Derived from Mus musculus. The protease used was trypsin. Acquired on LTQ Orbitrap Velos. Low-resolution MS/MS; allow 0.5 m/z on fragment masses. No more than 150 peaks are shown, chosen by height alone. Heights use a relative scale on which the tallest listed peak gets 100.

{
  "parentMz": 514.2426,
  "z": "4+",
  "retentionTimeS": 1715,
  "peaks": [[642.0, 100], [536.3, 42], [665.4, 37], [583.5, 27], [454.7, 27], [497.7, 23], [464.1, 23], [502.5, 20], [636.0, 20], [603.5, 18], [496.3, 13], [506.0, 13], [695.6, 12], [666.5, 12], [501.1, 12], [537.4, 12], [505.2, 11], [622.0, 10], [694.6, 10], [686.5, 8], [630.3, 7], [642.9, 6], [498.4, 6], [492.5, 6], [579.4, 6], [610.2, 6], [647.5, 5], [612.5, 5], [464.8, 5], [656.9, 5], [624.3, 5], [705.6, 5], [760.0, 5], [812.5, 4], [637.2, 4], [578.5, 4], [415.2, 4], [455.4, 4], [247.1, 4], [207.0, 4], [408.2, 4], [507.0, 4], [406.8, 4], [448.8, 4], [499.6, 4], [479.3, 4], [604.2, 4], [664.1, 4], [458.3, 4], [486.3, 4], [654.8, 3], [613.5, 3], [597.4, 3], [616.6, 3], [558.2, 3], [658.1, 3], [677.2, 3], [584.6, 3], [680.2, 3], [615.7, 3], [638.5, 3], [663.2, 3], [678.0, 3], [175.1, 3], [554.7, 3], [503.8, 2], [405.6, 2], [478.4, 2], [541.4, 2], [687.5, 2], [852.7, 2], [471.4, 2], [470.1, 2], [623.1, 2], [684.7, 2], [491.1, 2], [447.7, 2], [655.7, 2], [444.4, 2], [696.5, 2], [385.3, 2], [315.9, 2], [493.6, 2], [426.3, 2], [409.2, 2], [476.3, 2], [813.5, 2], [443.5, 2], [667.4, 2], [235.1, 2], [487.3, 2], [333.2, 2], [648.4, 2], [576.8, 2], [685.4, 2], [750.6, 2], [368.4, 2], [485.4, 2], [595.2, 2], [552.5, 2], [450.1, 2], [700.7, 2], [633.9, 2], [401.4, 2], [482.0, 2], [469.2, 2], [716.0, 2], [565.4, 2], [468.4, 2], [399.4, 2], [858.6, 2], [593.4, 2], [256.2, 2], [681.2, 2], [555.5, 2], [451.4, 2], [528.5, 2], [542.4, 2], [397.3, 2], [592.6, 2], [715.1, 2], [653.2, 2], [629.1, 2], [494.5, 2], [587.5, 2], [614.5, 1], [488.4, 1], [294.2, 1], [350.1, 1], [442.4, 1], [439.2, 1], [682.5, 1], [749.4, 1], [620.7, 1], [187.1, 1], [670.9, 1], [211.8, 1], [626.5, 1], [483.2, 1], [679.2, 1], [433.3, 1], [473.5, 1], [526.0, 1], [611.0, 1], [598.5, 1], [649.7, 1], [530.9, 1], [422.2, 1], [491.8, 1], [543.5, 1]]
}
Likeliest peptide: MDSQEHKIC(cam)LFEGANFK
Confidence: 99%
Elemental formula: C89H136N24O28S2
Matched intensity: 40%
Backbone bonds with an ion: 7 of 16
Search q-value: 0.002
Observed mass: 2052.941 Da
Fragment assignments: y16+++ = 642.0; y5 = 536.3; y6 = 665.4; y8-NH3++ or y8-H2O++ = 454.7; b11+++ = 464.1; y15+++ = 603.5; b11++ = 695.6; y6 iso1 = 666.5; y5 iso1 = 537.4; b10++ = 622.0; y7 = 812.5; b2 = 247.1; y3 = 408.2; y4 = 479.3; y7 iso1 = 813.5